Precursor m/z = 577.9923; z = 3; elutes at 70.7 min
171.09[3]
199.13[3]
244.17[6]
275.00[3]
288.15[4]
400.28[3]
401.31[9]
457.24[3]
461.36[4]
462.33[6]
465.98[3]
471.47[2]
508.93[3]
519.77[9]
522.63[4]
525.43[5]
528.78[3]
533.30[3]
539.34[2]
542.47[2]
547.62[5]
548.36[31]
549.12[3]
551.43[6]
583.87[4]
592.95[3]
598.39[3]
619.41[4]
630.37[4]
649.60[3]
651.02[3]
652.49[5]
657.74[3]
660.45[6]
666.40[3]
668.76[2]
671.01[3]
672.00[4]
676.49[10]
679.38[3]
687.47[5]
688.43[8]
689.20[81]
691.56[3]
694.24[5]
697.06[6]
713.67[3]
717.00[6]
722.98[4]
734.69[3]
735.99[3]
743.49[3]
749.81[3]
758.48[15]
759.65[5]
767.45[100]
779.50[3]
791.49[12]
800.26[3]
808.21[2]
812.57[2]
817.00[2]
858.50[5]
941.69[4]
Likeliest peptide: VVTLK[Carbamidomethyl]DVEDGAFLLR
ID confidence: more likely than not, 80%
Alternatives: VVTLKD[Carbamidomethyl]VEDGAFLLR, less likely, 10%
The site of the modification is ambiguous.
Precursor neutral mass: 1730.955 Da
Peak labels, assuming the first:
199.13  b2
288.15  y2
401.31  y3
519.77  b9-H2O(2+)
548.36  y4
592.95  b11(2+)
598.39  b5
619.41  y5
660.45  y11(2+)
666.40  b12(2+)
676.49  y6
717.00  y12(2+)
722.98  b13(2+)
758.48  y13-H2O(2+)
767.45  y13(2+)
779.50  b14(2+)
791.49  y7
812.57  b7
817.00  y14(2+)

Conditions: The study covers Mus musculus and Rattus norvegicus. Sample conditions: material: brain membrane fraction; treatment: affinity purification with anti-RTN4R; method: Orbitrap Elite, CID top10. Digested with trypsin. The fragment scans are low resolution (about ±0.5 m/z).